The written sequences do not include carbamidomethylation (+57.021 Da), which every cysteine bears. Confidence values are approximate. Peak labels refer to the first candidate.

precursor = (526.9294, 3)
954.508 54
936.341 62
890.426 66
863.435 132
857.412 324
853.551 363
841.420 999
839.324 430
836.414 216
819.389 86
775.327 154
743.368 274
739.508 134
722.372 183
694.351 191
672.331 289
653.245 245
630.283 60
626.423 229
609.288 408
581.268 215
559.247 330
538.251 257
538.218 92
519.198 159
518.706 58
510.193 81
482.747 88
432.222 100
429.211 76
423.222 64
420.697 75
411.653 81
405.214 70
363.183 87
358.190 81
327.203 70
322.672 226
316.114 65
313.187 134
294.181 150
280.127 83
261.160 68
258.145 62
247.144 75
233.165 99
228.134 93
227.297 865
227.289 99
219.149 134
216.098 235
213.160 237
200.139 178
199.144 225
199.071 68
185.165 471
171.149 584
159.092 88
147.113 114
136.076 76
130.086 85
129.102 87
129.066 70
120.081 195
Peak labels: y_1 at 147.113, y_2 at 294.181, y_3 at 423.222, y_4 at 538.251, y_5 at 609.288, y_6 at 722.372, y_7 at 836.414, b_5 at 559.247, b_5(2+) at 280.127, b_6 at 672.331, b_7 at 743.368, b_8 at 857.412, b_8(2+) at 429.211, y_1-18 at 129.102, y_1-17 at 130.086, y_3-18 at 405.214, y_7-17 at 819.389, y_8-17 at 890.426, b_7-18(2+) at 363.183, b_8-17(2+) at 420.697, int(ADE) at 316.114, imm F at 120.081
Best match: TGREDIANLADEFK [secure, 99%]
Elemental formula: C67H107N19O25
Explained intensity: 30%
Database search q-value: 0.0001
Protein match: Aconitate hydratase, mitochondrial (ACO2, Q99798)
Precursor neutral mass: 1577.766 Da
Another precursor seems to contribute: VIFLENYR, 2+, precursor 527.29. Ions: b_2 at 213.160, y_4 at 581.268, y_5 at 694.351, y_6 at 841.420, y_7 at 954.508

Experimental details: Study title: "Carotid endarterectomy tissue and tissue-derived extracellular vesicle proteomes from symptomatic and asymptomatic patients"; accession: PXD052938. The origin of the sample is Homo sapiens. Protein digestion was performed with trypsin. These are HCD spectra acquired on Orbitrap Exploris 480.